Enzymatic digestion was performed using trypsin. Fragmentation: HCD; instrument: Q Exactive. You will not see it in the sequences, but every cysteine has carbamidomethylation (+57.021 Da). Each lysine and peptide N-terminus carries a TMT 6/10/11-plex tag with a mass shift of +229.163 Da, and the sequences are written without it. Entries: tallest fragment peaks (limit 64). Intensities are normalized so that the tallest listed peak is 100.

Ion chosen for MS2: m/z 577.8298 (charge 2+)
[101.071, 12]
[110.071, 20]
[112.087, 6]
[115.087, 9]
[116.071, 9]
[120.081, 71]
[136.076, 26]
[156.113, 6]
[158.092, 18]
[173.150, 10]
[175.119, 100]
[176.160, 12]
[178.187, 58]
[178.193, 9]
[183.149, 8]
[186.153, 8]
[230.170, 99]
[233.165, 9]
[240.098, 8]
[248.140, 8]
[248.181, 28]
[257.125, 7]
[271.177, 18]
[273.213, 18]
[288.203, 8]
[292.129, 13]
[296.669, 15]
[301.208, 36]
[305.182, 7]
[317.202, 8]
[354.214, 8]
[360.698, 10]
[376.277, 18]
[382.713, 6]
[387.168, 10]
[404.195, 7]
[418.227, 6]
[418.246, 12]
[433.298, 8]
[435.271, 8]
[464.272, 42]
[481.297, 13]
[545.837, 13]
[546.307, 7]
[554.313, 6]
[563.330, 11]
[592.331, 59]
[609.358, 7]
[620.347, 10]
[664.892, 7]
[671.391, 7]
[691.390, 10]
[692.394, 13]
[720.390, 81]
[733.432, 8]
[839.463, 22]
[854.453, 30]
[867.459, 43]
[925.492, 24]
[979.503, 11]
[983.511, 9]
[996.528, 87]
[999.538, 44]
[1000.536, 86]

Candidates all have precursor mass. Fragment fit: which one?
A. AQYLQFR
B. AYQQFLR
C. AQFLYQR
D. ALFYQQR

Answer B: AYQQFLR. Matched b and y ion counts: 5 for A, 11 for B, 3 for C and 3 for D.

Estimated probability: 0.99
Fragment ions: 101.071: immonium Q, 112.087: immonium R-17, 120.081: immonium F, 136.076: immonium Y, 158.092: y1-17, 175.119: y1, 230.170: cleaved tag, 257.125: int. QQ, 271.177: y2-17, 273.213: a1, 288.203: y2, 292.129: int. YQ, 301.208: b1, 404.195: int. QQF, 418.246: y3-17, 435.271: y3, 464.272: b2, 546.307: y4-17, 563.330: y4, 592.331: b3, 691.390: y5, 692.394: a4, 720.390: b4, 839.463: a5, 854.453: y6, 867.459: b5